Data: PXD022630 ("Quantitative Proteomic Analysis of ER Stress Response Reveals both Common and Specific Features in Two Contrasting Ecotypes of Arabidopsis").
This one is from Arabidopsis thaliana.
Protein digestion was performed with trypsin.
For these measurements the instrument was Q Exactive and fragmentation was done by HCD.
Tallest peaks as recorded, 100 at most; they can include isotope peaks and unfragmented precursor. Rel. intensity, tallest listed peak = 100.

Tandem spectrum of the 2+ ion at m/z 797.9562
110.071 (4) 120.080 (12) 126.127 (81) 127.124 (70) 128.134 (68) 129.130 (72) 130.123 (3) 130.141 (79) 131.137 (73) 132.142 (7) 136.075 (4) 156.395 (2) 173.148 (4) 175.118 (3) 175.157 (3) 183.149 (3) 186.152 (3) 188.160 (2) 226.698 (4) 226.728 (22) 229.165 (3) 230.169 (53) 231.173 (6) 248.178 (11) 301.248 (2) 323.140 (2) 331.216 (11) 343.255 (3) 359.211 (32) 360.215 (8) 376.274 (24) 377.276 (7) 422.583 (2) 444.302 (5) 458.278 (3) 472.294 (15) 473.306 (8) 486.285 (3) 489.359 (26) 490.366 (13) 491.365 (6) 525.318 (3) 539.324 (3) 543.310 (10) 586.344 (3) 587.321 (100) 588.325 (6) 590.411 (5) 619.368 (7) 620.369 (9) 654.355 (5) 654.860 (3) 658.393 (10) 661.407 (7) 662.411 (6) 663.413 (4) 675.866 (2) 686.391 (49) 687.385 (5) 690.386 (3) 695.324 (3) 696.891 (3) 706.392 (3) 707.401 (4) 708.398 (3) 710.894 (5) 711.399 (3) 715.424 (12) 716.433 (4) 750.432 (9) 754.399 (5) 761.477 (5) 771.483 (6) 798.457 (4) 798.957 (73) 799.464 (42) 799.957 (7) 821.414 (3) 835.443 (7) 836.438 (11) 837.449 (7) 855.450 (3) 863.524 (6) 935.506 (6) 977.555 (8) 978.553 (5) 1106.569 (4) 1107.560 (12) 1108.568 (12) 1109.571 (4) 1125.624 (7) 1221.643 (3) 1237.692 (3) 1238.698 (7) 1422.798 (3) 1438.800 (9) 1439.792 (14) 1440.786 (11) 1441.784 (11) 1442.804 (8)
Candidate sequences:
  (tmt)-ELFSEVGDLK(tmt) [0.99]
Modifications: a TMT 6/10/11-plex tag on the N-terminus and a TMT 6/10/11-plex tag on K10
Formula: C67[13C]8H121N13[15N]2O22
Theoretical neutral mass: 1593.9020 Da
Mass error: -2.6 ppm
Matched intensity: 52%
Cleavages seen: 8 of 9
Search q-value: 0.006
Measured neutral mass: 1593.898 Da
Order not fixed by the main ion series: G7-D8
Peak labels: y1 at 376.274, y2 at 489.359, y4 at 661.407, b1 at 359.211, b2 at 472.294, b3 at 619.368, b4 at 706.392, b5 at 835.443, b8 at 1106.569, a1 at 331.216, a2 at 444.302, imm. F at 120.080, intact tag at 230.169, reporter at 126.127, reporter at 127.124, reporter at 128.134, reporter at 129.130, reporter at 130.141, reporter at 131.137, reporter M+1 at 132.142, intact tag M+1 at 231.173, b1 M+1 at 360.215, y1 M+1 at 377.276, y2 M+1 at 490.366, y2 M+2 at 491.365, y4 M+1 at 662.411, y4 M+2 at 663.413